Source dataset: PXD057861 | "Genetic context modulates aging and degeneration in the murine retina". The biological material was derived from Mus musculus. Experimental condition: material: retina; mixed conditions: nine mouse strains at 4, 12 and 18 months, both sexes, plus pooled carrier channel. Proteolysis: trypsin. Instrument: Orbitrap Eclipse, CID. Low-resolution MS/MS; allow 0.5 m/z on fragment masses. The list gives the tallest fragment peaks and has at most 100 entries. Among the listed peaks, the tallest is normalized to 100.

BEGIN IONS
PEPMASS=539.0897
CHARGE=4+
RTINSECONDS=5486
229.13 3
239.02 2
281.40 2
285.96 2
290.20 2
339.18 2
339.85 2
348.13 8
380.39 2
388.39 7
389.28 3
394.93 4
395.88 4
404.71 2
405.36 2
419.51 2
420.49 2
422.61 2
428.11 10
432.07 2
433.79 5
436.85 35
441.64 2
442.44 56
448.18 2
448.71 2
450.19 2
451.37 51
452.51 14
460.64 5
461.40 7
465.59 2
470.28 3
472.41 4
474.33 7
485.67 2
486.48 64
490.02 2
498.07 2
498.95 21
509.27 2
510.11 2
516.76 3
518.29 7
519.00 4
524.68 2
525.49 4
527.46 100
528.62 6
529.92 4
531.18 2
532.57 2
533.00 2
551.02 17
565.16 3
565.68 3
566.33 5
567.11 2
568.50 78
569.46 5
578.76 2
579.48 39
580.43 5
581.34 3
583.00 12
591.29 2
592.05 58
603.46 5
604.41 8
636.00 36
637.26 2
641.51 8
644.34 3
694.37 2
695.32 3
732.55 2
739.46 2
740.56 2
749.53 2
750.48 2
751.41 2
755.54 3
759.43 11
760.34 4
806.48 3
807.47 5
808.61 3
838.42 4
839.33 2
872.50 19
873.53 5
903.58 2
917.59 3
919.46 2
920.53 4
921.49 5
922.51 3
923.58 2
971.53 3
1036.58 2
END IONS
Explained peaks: 451.37 y1 +K[TMTpro], 442.44 y2++ +K[TMTpro], 498.95 y3++ +I, 527.46 y4++ +G, 592.05 y5++ +E, 641.51 y6++ +V, 755.54 y8++ +DI, 531.18 b2 +[TMTpro]-EP, 644.34 b3 +I, 759.43 b4 +D, 872.50 b5 +I, 436.85 b5++, 971.53 b6 +V, 486.48 b6++, 551.02 b7++ +E, 579.48 b8++ +G, 636.00 b9++ +I, 583.00 y5-H2O++, 428.11 y6+++ or b5-H2O++, 452.51 y1 M+1, 760.34 b4 M+1, 873.53 b5 M+1
Sequence: [TMTpro]-EPIDIVEGIK[TMTpro]K[TMTpro], 99%
Mods: a TMTpro tag on the N-terminus, a TMTpro tag on K10 and a TMTpro tag on K11 | Chemical formula: C80[13C]21H172N16[15N]6O27 | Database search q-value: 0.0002 | Protein match: Succinate--CoA ligase [ADP-forming] subunit beta, mitochondrial (Sucla2, Q9Z2I9) | Position in protein: 206-216